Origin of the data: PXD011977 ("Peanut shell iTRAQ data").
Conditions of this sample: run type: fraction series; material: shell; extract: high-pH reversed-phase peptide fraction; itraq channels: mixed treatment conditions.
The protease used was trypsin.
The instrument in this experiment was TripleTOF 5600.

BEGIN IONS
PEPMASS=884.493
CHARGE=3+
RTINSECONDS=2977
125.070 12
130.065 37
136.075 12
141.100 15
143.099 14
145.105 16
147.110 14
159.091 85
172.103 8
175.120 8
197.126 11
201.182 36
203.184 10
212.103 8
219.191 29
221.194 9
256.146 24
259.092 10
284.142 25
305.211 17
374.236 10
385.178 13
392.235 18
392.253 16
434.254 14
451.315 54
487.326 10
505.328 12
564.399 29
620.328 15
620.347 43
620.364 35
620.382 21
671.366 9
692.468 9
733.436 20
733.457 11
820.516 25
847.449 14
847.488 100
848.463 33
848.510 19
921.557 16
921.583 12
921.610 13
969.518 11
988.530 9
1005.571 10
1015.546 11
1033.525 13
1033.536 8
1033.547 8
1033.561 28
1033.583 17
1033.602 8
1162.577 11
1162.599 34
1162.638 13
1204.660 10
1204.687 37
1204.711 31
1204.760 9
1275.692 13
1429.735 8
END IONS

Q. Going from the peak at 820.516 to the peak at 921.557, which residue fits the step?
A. The residue matching the gap of 101.041 is threonine (T), residue mass 101.048.

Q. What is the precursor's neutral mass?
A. 2650.457 Da, from (m/z − 1.00728) × 3.

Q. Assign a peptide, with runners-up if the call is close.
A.
1. (+304.21)-SLDLNWELTAPWTGAQIK(+304.21) [99%]

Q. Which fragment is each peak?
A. 451.315 = y1, 564.399 = y2, 692.468 = y3, 820.516 = y5, 921.557 = y6, 1204.711 = y8, 505.328 = b2, 620.364 = b3, 733.436 = b4, 847.488 = b5, 1033.561 = b6, 1162.599 = b7, 1275.692 = b8, 487.326 = b2-H2O, 1015.546 = b6-H2O, 1429.735 = b10-H2O, 1005.571 = a6, 159.091 = imm W, 305.211 = cleaved tag

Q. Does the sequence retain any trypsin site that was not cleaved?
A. It has none.

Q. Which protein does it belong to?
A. soluble epoxide hydrolase (Ahy_B01g055625, A0A445AWT6), residues 303 to 320; it is shared, with other genes numbering 1.

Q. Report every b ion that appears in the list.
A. b2, b3, b4, b5, b6, b7 and b8.